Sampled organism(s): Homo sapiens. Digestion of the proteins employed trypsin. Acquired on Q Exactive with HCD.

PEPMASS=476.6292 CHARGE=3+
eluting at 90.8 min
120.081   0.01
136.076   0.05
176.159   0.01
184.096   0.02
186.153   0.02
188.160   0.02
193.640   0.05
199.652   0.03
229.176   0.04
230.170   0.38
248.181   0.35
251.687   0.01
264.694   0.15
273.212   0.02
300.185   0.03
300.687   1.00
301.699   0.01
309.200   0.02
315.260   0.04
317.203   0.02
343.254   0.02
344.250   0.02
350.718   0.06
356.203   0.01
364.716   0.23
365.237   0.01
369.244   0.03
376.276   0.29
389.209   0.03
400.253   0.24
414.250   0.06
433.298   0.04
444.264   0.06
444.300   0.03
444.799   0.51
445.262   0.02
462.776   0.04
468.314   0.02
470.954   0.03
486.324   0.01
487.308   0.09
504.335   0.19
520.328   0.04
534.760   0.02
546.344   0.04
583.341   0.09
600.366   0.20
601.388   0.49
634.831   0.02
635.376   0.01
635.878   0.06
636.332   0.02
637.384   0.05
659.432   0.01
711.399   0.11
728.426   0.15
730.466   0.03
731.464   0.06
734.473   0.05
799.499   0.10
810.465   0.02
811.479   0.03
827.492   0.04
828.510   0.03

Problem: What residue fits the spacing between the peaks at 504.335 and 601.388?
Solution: For a gap of 97.053, the match is proline (P), with residue mass 97.053.

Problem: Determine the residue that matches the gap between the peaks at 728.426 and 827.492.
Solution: Between the peaks lies a gap of 99.066, matching valine (V), for which the residue mass is 99.068.

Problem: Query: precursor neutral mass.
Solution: 1426.866 Da, calculated as (m/z − 1.00728) × 3.

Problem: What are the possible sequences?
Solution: [TMT6plex]-RVDQVPQK[TMT6plex] - 99%

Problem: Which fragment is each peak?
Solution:
ion	m/z
b1++	193.64
whole tag	230.17
b3++	300.69
b4-NH3++	356.20
b4++	364.72
y1	376.28
b5++	414.25
b6++	462.78
b2-NH3	468.31
parent-NH3+++	470.95
y2-H2O	486.32
y2-NH3	487.31
y2	504.34
b3-NH3	583.34
b3	600.37
y3	601.39
b4-NH3	711.40
b4	728.43
a5	799.50
b5-NH3	810.47
y5-NH3	811.48
b5	827.49
y5	828.51

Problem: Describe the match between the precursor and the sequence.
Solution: Theoretical m/z = 476.6293, thus error = -0.3 ppm.

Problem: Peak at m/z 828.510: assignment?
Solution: The peak at m/z 828.510 is y5: the last 5 residues (QVPQK), charge 1+.

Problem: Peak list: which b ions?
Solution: b1, b3, b4, b5 and b6.

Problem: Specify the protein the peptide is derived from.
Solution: Sp110 nuclear body protein (SP110, Q9HB58), residues 314 to 321.